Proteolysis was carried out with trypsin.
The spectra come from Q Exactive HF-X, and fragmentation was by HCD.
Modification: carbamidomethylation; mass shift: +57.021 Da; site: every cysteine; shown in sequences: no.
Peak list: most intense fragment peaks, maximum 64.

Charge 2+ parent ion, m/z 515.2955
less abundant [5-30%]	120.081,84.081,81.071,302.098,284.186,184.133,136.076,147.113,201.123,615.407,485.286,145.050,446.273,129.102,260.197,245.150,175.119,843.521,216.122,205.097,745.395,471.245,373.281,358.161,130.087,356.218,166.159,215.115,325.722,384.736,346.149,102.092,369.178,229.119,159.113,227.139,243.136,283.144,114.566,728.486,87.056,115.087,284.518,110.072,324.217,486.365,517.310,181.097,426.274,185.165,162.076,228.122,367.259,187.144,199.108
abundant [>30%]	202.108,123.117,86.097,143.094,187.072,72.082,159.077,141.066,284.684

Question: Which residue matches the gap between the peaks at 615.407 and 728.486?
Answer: The residue matching the gap of 113.079 is leucine or isoleucine (L/I), residue mass 113.084.

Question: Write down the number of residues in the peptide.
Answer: It has 9 residues.

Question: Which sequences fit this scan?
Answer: ADDIQ(deam)ILLK
Probability correct: 99%
Competing matches: none

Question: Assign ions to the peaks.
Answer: [(84.081, "K-NH3 immonium"), (86.097, "L/I immonium"), (129.102, "y1-H2O"), (130.087, "y1-NH3"), (147.113, "y1"), (159.077, "a2"), (187.072, "b2"), (260.197, "y2"), (302.098, "b3"), (356.218, "internal IQ(deam)I"), (358.161, "internal DIQ(deam)"), (373.281, "y3"), (471.245, "internal DIQ(deam)I"), (486.365, "y4"), (615.407, "y5"), (728.486, "y6"), (843.521, "y7")]

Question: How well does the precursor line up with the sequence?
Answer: A theoretical m/z of 515.2950 puts the error at +1.0 ppm.

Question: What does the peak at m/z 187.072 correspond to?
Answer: m/z 187.072 = b2; the first 2 residues (AD), charge 1+.

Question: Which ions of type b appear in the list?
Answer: b2 and b3.